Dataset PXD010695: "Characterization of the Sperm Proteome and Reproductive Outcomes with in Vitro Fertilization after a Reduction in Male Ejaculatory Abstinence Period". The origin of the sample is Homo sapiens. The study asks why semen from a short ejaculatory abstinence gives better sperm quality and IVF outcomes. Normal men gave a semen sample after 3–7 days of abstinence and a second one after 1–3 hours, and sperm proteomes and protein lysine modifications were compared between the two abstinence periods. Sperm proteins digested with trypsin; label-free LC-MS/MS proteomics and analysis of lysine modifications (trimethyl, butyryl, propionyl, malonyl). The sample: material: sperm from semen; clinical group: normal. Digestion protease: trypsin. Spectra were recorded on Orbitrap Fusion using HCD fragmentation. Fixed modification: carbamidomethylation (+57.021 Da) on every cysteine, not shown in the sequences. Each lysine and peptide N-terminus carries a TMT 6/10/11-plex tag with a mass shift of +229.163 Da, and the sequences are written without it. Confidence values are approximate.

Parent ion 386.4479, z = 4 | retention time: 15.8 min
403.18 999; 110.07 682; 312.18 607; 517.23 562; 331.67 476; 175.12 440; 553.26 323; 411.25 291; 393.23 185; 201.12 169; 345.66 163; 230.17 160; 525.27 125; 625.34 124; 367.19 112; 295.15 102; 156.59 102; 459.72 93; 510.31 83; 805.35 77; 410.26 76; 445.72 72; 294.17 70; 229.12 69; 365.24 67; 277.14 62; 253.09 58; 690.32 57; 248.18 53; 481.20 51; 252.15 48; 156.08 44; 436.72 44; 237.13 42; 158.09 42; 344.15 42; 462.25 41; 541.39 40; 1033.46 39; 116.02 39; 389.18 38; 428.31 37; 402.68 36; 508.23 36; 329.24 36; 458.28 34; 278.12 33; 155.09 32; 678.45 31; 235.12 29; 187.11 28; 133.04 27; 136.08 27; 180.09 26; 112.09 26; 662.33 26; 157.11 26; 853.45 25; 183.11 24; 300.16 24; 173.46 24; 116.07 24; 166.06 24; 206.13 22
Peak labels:
* 175.12 = y1
* 312.18 = y2
* 156.59 = y2^2
* 411.25 = y3
* 206.13 = y3^2
* 510.31 = y4
* 625.34 = y5
* 853.45 = y7
* 393.23 = b1
* 553.26 = b2
* 690.32 = b3
* 345.66 = b3^2
* 805.35 = b4
* 403.18 = b4^2
* 459.72 = b5^2
* 1033.46 = b6
* 517.23 = b6^2
* 157.11 = y1-18
* 158.09 = y1-17
* 294.17 = y2-18
* 295.15 = y2-17
* 508.23 = b6-18^2
* 365.24 = a1
* 525.27 = a2
* 662.33 = a3
* 201.12 = internal DL-28
* 229.12 = internal DL
* 237.13 = internal VH
* 253.09 = internal HD
* 344.15 = internal DLD
* 481.20 = internal HDLD
* 110.07 = H immonium
* 112.09 = R-17 immonium
* 133.04 = C(cam) immonium
* 136.08 = Y immonium
* 230.17 = tag ion
ID: YCHDLDVVHR, probability 0.99
Modified residues: only the fixed ones | Organism: Homo sapiens | Stretches of unproven order: none